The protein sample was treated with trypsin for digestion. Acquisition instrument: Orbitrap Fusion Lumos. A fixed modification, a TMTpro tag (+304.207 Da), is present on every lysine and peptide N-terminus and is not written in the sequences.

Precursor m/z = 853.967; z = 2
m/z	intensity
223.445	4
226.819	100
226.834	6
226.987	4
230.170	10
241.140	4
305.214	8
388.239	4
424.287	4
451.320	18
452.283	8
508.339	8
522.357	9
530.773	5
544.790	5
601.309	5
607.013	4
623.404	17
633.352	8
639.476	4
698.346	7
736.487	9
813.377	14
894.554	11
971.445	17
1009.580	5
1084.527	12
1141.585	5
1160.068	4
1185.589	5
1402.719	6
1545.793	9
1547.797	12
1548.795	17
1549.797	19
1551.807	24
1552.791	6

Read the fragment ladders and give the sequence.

The uncharged mass of the precursor at m/z 853.967 (2+) is 1705.919 Da.

y series from the C-terminal end, starting value H2O + H+ (19.018):
y1 451.320: +432.302 = K(+304.21)
y2 522.357: +71.037 = A
y3 623.404: +101.047 = T
y4 736.487: +113.083 = L/I
y6 894.554: +158.067 = a gap that fits A + S, or G + T (order open)
y7 1009.580: +115.026 = D
Taking the last y ion from MH+ leaves 697.35 = a gap, not read here

b series, N-terminal residue first, counted from a proton (1.007):
b1 452.283: +451.276 = F with the terminal +304.21
b3 698.346: +246.063 = a gap that fits D + M (order open)
b4 813.377: +115.031 = D
b6 971.445: +158.068 = a gap that fits A + S, or G + T (order open)
b7 1084.527: +113.082 = L/I
What remains between the final b ion and the whole peptide (MH+, less water)? 604.39 = a gap, not read here

Sequence with mass gaps: F<246.063>D<158.068>LTAK. Leu and Ile weigh the same, so both are written L.

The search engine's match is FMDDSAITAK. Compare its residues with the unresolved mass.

- MD: calculated 246.067, observed 246.063
- SA: calculated 158.069, observed 158.068
The peptide's calculated mass is 1705.921 Da.

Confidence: 0.99
What each peak is:
305.214,intact tag
424.287,a1
451.320,y1
452.283,b1
522.357,y2
623.404,y3
698.346,b3
736.487,y4
813.377,b4
894.554,y6
971.445,b6
1009.580,y7
1084.527,b7